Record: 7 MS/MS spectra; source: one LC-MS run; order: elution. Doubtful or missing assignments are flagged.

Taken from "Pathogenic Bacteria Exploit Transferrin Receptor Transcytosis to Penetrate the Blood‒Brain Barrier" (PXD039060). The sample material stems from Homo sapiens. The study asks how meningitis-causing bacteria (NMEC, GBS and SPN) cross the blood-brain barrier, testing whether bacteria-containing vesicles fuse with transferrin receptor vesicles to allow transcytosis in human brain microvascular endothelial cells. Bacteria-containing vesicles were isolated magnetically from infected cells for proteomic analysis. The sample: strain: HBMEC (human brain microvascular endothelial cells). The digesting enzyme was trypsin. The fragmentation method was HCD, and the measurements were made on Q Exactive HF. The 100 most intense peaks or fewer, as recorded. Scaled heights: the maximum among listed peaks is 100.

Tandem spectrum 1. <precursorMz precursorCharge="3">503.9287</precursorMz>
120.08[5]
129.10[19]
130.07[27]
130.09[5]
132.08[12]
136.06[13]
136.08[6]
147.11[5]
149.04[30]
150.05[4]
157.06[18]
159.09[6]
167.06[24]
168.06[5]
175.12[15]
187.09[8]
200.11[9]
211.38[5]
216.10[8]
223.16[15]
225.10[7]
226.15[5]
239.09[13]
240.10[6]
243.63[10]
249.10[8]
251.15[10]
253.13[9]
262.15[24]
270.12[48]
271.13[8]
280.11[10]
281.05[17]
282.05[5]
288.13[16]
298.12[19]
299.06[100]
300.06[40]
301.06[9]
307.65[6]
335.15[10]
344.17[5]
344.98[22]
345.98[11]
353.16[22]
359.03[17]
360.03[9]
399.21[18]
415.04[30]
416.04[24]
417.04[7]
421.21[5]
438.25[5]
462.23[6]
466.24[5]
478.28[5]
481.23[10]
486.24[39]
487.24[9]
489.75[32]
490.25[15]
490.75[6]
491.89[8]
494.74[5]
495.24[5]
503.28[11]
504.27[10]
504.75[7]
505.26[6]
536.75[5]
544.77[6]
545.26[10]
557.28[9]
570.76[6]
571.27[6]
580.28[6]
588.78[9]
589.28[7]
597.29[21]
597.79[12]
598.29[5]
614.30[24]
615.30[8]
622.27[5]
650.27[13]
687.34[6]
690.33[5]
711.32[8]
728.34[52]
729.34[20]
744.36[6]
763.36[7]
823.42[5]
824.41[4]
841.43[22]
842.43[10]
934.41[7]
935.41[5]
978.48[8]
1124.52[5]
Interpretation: LGSKPEGPGPQAESR
Confidence: 0.80
Other candidates: none close
Marked peaks:
mz,ion
262.15,y2
841.43,y8
175.12,y1
842.43,y8 iso1
462.23,y4
744.36,y7
687.34,y6
823.42,b9
421.21,y8²⁺
344.17,y6²⁺
690.33,y14-NH3²⁺
1124.52,y11

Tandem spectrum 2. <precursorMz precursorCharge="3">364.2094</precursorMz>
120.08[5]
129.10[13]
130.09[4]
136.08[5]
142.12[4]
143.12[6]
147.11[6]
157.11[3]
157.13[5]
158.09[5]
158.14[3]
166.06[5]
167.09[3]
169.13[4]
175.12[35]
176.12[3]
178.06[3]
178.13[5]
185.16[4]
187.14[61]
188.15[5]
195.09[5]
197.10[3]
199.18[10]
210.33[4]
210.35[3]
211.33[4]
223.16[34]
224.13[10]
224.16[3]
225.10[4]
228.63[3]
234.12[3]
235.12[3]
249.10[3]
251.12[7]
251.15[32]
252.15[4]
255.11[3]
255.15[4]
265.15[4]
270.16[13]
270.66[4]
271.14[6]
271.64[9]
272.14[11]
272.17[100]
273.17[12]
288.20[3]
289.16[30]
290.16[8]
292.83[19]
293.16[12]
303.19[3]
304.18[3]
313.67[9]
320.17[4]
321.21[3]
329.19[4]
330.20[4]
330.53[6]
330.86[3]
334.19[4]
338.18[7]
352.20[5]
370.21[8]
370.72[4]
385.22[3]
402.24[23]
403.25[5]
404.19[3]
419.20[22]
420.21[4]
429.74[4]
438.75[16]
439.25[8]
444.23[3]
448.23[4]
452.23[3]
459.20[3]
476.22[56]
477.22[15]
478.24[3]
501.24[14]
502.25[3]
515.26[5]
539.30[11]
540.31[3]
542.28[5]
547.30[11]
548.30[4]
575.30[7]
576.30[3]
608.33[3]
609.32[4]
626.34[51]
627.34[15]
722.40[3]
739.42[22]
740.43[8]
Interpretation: TLHLSHLNR
Confidence: 0.99
Other candidates: none close
Theoretical neutral mass: 1089.6043 Da
Precursor mass error: +1.9 ppm
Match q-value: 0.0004
Marked peaks:
mz,ion
187.14,a2
626.34,y5
175.12,y1
289.16,y2
402.24,y3
739.42,y6
292.83,y7³⁺
438.75,y7²⁺
627.34,y5 iso1
270.16,y4²⁺
293.16,y7³⁺ iso1
272.14,y2-NH3
539.30,y4
313.67,y5²⁺
370.21,y6²⁺
290.16,y2 iso1
439.25,y7²⁺ iso1
740.43,y6 iso1
338.18,int HLS
330.53,y8³⁺
403.25,y3 iso1
188.15,a2 iso1
158.09,y1-NH3
352.20,b3
334.19,b3-H2O
370.72,y6²⁺ iso1
270.66,y4²⁺ iso1
320.17,int HLS-H2O
429.74,y7-H2O²⁺
157.11,y1-H2O
330.86,y8³⁺ iso1
608.33,y5-H2O
540.31,y4 iso1
722.40,y6-NH3
452.23,int SHLN
176.12,y1 iso1
385.22,y3-NH3

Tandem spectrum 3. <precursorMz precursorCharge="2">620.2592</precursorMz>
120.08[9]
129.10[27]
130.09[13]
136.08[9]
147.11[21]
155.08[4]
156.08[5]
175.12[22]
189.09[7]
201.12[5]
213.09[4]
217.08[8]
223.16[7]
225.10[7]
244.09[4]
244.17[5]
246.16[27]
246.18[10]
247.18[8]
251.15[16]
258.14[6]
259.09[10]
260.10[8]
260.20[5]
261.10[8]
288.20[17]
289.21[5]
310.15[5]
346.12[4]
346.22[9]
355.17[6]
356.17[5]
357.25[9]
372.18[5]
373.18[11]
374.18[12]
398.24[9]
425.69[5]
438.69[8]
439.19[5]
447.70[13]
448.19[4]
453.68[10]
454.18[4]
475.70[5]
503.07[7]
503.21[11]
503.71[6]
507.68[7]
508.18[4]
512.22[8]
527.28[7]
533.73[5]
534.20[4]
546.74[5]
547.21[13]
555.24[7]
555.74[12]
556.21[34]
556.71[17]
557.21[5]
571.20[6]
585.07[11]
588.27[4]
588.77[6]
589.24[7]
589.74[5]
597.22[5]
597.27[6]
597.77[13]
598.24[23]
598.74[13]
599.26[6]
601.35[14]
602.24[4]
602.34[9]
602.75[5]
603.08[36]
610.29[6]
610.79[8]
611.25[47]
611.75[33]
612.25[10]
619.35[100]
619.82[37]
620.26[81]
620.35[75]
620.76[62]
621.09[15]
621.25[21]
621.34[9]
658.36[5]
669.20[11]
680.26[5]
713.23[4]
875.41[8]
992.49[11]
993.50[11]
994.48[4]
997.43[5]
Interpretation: SEETLDEGPPK with a calcium ion in place of two protons (+37.947 Da); the site is not settled
Confidence: 0.90
Other candidates: none close
Marked peaks:
mz,ion
620.26,prec²⁺
620.76,prec²⁺ iso1
611.25,prec-H2O²⁺
611.75,prec-H2O²⁺ iso1
129.10,y1-H2O
621.25,prec²⁺ iso2
147.11,y1
130.09,y1-NH3
447.70,y8²⁺
503.21,y9-H2O²⁺
612.25,prec-H2O²⁺ iso2
398.24,y4
512.22,y9²⁺
438.69,y8-H2O²⁺
217.08,b2
189.09,a2
527.28,y5
503.71,y9-H2O²⁺ iso1
680.26,y6
439.19,y8-NH3²⁺
244.17,y2
346.12,b3
713.23,b6

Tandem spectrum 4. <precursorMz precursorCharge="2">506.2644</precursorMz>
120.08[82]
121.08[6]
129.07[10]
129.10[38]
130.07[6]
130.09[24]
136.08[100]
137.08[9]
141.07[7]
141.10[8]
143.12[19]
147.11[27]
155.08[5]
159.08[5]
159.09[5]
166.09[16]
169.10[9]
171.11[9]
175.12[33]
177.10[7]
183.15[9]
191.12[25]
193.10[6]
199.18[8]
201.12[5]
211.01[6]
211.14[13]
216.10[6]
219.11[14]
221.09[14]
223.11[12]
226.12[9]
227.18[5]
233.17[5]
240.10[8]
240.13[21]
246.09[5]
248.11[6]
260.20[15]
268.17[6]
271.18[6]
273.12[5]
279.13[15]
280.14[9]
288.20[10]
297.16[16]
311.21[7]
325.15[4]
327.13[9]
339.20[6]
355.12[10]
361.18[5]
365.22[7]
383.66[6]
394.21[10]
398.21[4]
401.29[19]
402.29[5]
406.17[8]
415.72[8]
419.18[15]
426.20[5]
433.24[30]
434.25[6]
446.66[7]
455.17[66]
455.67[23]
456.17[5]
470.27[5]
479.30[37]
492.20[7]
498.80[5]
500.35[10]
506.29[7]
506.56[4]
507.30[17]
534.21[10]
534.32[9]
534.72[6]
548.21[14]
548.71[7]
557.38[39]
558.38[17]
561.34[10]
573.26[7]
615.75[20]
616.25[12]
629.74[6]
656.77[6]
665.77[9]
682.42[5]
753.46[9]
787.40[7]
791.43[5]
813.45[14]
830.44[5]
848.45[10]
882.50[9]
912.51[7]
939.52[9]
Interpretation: YGTEKPLGF
Confidence: 0.80
Other candidates: none close
Marked peaks:
mz,ion
136.08,Y immonium
120.08,F immonium
433.24,y4
166.09,y1
221.09,b2
223.11,y2
848.45,y8
561.34,y5
137.08,Y immonium iso1
415.72,y8-H2O²⁺
268.17,int PLG
121.08,F immonium iso1
193.10,a2
434.25,y4 iso1
791.43,y7
830.44,y8-H2O

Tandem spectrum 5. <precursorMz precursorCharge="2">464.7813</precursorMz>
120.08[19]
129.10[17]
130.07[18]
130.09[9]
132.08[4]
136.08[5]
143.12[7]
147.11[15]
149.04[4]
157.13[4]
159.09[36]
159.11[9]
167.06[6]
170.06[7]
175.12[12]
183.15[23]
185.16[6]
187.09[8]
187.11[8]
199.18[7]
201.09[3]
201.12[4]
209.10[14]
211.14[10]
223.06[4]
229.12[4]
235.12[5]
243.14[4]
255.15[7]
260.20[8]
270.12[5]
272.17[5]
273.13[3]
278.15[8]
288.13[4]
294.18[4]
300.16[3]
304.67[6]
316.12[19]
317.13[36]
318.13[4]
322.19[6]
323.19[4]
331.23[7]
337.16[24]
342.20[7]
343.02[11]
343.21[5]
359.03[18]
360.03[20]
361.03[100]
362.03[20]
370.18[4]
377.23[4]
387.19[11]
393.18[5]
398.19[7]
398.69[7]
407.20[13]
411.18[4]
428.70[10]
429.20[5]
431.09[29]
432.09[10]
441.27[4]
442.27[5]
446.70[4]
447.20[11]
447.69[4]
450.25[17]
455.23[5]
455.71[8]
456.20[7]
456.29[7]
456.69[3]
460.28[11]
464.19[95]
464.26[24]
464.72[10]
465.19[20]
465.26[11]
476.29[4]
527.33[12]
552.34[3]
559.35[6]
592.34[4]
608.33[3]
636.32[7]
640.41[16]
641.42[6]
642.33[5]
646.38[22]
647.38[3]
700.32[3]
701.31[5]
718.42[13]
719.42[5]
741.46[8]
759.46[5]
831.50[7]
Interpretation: PLLEVVMK
Confidence: 0.90
Other candidates: none close
Theoretical neutral mass: 927.5463 Da
Precursor mass error: +1.9 ppm
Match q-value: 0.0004
Marked peaks:
mz,ion
183.15,a2
129.10,y1-H2O
147.11,y1
718.42,y6
211.14,b2
130.09,y1-NH3
278.15,y2
831.50,y7
719.42,y6 iso1
377.23,y3
476.29,y4
552.34,b5

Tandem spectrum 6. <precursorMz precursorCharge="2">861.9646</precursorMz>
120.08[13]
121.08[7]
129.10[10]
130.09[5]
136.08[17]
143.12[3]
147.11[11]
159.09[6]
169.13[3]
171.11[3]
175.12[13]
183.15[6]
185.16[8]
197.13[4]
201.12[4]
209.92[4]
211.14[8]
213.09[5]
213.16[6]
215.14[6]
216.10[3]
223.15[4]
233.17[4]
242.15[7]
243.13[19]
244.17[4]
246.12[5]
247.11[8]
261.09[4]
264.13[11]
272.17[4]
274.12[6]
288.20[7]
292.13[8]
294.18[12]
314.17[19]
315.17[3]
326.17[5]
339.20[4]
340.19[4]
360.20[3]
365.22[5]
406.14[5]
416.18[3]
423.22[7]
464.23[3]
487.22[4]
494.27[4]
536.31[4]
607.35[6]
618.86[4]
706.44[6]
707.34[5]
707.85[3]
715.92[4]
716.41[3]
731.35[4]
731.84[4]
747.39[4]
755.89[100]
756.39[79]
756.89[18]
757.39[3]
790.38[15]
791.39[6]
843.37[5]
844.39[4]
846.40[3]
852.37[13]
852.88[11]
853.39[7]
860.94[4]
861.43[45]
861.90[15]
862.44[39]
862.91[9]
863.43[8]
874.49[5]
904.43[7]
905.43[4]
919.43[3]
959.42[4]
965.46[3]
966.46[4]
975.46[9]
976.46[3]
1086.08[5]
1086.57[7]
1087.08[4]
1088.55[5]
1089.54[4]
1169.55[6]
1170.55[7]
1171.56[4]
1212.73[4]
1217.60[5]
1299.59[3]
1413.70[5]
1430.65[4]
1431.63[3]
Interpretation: LVPPVELANPENQFR
Confidence: 0.99
Other candidates: none close
Theoretical neutral mass: 1721.9101 Da
Precursor mass error: +2.7 ppm
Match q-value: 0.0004
Marked peaks:
mz,ion
755.89,y13²⁺
756.39,y13²⁺ iso1
314.17,int ELA
756.89,y13²⁺ iso2
790.38,y6
175.12,y1
120.08,F immonium
294.18,int VPP
975.46,y8
185.16,a2
904.43,y7
423.22,int PPVE
213.16,b2
607.35,int PPVELA
791.39,y6 iso1
1217.60,y10
326.17,int PVE
1413.70,y12
1088.55,y9
905.43,y7 iso1
536.31,int PPVEL
315.17,int ELA iso1
757.39,y13²⁺ iso3
976.46,y8 iso1

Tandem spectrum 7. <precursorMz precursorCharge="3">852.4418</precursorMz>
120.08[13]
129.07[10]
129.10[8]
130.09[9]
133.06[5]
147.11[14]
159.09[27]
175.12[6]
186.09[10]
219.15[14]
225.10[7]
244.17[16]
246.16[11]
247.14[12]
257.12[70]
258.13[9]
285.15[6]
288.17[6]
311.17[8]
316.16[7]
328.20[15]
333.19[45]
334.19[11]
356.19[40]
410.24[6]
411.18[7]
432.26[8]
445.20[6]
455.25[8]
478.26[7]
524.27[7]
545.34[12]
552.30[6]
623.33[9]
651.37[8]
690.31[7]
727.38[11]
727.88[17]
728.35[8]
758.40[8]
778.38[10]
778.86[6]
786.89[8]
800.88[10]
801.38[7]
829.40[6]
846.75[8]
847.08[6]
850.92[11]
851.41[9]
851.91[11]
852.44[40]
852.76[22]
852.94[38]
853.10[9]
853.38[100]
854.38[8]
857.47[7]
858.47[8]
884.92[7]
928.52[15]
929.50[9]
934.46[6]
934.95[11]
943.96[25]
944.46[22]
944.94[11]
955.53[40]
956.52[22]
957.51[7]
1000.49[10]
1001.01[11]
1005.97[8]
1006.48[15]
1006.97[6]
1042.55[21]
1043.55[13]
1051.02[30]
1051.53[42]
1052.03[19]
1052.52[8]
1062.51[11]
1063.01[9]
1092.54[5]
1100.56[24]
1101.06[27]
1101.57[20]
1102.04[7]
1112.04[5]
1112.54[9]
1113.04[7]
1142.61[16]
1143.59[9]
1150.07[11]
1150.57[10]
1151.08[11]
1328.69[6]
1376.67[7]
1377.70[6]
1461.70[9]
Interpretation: unknown